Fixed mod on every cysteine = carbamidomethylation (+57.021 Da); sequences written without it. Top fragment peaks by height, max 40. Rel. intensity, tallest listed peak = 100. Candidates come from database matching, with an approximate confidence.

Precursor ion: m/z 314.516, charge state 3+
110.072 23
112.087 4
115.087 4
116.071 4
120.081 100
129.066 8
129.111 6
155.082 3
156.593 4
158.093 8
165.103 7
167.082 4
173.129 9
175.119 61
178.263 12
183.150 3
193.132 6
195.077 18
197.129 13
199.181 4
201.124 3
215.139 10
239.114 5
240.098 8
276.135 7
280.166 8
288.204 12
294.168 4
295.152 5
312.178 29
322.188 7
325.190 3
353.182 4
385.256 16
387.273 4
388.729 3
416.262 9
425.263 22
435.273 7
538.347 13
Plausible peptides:
- FQQLLHR - near certain
Elemental formula: C43H68N14O10
Backbone bonds with an ion: 5 of 6
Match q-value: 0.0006
Protein: Hypothetical conserved protein (RHE_CH02649, Q2K6W6)
Position in protein: 66-72
Protein's organism: Rhizobium etli
Observed mass: 940.526 Da
Order not shown by the fragments: F1-Q2
Peak labels: 110.072 (immonium H) | 112.087 (immonium R-NH3) | 120.081 (immonium F) | 156.593 (y2 2+) | 158.093 (y1-NH3) | 175.119 (y1) | 276.135 (b2) | 294.168 (y2-H2O) | 295.152 (y2-NH3) | 312.178 (y2) | 325.190 (y5-NH3 2+) | 425.263 (y3) | 538.347 (y4)

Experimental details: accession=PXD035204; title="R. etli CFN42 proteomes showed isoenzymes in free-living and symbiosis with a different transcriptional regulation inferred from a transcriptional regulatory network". Sample from Rhizobium etli CFN 42. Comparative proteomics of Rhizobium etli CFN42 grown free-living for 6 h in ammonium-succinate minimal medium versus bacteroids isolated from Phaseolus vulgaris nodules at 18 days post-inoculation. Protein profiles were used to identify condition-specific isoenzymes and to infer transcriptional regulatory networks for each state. The sample: strain: CFN42; material: free-living cells; setting: free-living culture; time: 6 h growth; medium: minimal medium with ammonium chloride and succinate. Cleavage enzyme: trypsin. Acquisition: HCD on LTQ.